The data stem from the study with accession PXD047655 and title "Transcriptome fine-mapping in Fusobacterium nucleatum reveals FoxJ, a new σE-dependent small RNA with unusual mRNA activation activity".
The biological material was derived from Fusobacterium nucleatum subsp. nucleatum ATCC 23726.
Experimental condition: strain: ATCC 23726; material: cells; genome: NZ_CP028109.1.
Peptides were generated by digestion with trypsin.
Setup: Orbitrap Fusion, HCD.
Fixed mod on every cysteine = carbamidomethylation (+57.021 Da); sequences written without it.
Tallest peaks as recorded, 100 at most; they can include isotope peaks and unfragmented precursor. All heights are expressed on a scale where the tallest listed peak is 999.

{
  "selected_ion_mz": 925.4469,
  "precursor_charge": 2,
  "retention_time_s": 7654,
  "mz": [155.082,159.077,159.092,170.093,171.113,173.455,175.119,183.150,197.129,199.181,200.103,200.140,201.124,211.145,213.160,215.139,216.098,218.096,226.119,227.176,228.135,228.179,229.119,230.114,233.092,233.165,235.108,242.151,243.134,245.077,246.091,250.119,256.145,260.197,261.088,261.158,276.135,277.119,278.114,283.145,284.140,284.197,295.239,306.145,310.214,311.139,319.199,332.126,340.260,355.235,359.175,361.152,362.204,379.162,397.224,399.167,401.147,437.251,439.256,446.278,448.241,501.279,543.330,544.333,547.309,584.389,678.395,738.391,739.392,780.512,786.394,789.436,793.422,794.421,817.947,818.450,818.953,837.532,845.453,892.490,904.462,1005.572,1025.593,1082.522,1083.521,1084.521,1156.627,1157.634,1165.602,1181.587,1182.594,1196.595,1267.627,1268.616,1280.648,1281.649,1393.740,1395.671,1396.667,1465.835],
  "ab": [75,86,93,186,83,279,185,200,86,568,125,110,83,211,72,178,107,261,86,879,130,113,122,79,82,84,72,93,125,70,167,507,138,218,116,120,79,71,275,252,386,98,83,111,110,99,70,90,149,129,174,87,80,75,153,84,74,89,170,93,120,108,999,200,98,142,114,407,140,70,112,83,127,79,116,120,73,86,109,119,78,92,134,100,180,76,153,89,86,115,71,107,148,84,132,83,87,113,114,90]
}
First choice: NYTGFALDFYDPWIK, confident, 99%
Modifications: none
Chemical formula: C91H120N18O24
Matched intensity: 24%
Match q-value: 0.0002
From protein: Outer membrane protein, OMP85 family (HMPREF0397_1768, D5REY3)
Residues: 404-418
Neutral mass: 1848.879 Da
Stretches of unproven order: N1-Y2, G4-F5, D8-D11, I14-K15
Fragment assignments:
mz,ion
260.20,y2
446.28,y3
543.33,y4
1083.52,y8
1196.60,y9
1267.63,y10
278.11,b2
379.16,b3
261.09,b2-NH3
361.15,b3-H2O
250.12,a2
276.14,int GFA
306.15,int TGF
397.22,int PWI
399.17,int DPW
159.09,W immonium
544.33,y4 iso1
1084.52,y8 iso1
Probable second peptide in the scan: ILILGASFEDELVEATK, charge 2, m/z 924.50; its peaks: b2 227.18, y3 319.20, b3 340.26, y4 448.24, y5 547.31, y7 789.44, y8 904.46, y13 1395.67